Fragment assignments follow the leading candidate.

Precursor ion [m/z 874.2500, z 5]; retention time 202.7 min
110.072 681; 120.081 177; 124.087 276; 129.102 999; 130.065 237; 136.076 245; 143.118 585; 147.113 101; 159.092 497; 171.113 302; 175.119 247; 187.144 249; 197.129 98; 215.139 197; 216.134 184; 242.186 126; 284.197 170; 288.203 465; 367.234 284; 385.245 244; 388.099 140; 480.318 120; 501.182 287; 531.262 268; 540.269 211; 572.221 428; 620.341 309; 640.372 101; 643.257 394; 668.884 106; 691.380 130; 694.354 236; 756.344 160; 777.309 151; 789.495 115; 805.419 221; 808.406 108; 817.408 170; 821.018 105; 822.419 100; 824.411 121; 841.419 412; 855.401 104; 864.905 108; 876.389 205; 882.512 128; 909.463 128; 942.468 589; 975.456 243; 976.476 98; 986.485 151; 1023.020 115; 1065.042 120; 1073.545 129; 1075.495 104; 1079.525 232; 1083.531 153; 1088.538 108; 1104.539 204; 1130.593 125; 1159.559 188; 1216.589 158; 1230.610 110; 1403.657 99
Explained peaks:
  175.119 y1
  288.203 y2
  694.354 y5
  841.419 y6
  942.468 y7
  1079.525 y8
  540.269 y8^2
  1216.589 y9
  822.419 y12^2
  531.262 y8-H2O^2
  284.197 int GIL
  385.245 int GILT
  110.072 immonium H
  120.081 immonium F
  136.076 immonium Y
  159.092 immonium W
Ranked matches:
- KRGILTLKYPIEHGIITNWDDMEKIWHHTFYNELR 60%

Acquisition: Organism of origin: Homo sapiens. The sample: material: peripheral blood mononuclear cells; treatment: untreated control; extract: nuclear proteins; method: Q Exactive LC-MS/MS. Fragment ions were generated by HCD.